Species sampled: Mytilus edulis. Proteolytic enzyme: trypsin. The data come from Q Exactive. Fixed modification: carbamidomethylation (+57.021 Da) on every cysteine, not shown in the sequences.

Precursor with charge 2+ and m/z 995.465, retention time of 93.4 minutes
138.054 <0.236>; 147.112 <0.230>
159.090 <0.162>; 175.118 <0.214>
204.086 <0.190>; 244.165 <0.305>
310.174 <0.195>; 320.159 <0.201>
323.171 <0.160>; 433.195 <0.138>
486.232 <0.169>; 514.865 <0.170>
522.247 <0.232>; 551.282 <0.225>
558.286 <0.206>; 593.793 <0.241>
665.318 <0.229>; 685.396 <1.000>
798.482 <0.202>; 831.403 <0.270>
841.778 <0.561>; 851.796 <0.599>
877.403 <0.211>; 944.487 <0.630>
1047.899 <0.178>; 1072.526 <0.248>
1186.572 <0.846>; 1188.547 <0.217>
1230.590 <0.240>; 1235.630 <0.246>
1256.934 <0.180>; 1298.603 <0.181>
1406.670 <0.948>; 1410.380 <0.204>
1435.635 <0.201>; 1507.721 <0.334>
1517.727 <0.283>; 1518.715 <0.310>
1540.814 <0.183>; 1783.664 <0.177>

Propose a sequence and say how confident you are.
- TAFYTGNYQLCINEAPK 0.90

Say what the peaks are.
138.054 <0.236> ?; 147.112 <0.230> y(1)
159.090 <0.162> ?; 175.118 <0.214> ?
204.086 <0.190> ?; 244.165 <0.305> y(2)
310.174 <0.195> ?; 320.159 <0.201> b(3)
323.171 <0.160> ?; 433.195 <0.138> ?
486.232 <0.169> ?; 514.865 <0.170> ?
522.247 <0.232> ?; 551.282 <0.225> ?
558.286 <0.206> y(5); 593.793 <0.241> ?
665.318 <0.229> ?; 685.396 <1.000> ?
798.482 <0.202> ?; 831.403 <0.270> y(7)
841.778 <0.561> ?; 851.796 <0.599> ?
877.403 <0.211> ?; 944.487 <0.630> y(8)
1047.899 <0.178> ?; 1072.526 <0.248> y(9)
1186.572 <0.846> ?; 1188.547 <0.217> ?
1230.590 <0.240> ?; 1235.630 <0.246> ?
1256.934 <0.180> ?; 1298.603 <0.181> ?
1406.670 <0.948> y(12); 1410.380 <0.204> ?
1435.635 <0.201> ?; 1507.721 <0.334> y(13)
1517.727 <0.283> ?; 1518.715 <0.310> ?
1540.814 <0.183> ?; 1783.664 <0.177> ?

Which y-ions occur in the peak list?
y1, y2, y5, y7, y8, y9, y12 and y13.

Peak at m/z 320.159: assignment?
Ion b(3) is the peak at m/z 320.159: the first 3 residues (TAF), charge 1+.

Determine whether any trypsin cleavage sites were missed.
Missed cleavages: none.